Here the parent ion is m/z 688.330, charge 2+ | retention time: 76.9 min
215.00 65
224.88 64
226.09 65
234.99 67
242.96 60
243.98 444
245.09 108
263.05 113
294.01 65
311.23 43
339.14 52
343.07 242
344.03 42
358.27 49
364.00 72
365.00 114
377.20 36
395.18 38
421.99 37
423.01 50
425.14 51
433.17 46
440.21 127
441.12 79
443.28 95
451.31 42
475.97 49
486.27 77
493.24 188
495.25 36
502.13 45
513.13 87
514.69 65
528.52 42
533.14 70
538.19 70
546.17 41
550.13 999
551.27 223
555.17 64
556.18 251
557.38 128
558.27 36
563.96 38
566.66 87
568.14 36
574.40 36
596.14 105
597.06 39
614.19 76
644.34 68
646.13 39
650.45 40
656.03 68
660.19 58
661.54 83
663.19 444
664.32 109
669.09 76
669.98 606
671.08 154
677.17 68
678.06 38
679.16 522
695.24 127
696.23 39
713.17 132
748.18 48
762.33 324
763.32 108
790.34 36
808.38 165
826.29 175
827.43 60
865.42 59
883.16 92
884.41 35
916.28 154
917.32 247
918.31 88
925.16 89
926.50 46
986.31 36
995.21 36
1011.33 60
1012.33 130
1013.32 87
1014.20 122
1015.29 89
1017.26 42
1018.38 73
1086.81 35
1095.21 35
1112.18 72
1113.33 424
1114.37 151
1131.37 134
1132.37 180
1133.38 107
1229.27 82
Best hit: MMTSYVIGQAM[+15.9949]K [very high, 99%]
Mods: oxidation on M11
Monoisotopic mass: 1374.6346 Da
Share of listed intensity explained: 45%
Protein: D-alanyl-D-alanine carboxypeptidase DacA (dacA, P0AEB4)
Residues: 77-88
Precursor neutral mass: 1374.645 Da
Fragment assignments: a2 at 234.99, b2 at 263.05, y2 at 294.01, b3 at 364.00, y3 at 365.00, a4 at 423.01, y4 at 493.24, y5-17 at 533.14, y5 at 550.13, y5 M+1 at 551.27, b5-18 at 596.14, b5-18 M+1 at 597.06, b5 at 614.19, y6 at 663.19, y6 M+1 at 664.32, parent-18^2 at 679.16, b6-18 at 695.24, b6-18 M+1 at 696.23, b6 at 713.17, y7 at 762.33, y7 M+1 at 763.32, b7 at 826.29, b7 M+1 at 827.43, b8 at 883.16, b9 at 1011.33, y9 at 1012.33, y9 M+1 at 1013.32, y10 at 1113.33, y10 M+1 at 1114.37

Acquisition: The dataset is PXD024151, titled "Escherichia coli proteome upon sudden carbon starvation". The sample under study is from Escherichia coli. The study compares the proteome of Escherichia coli in exponential growth in LB with cells that were suddenly shifted to carbon-free M9 salts for 4 hours. Each condition has two biological replicates, analysed label-free. Experimental condition: material: cells. The digestion used trypsin. Mass spectrometer: LTQ Orbitrap Elite. Fragmentation method: CID. Fragment m/z values are accurate only to about 0.5.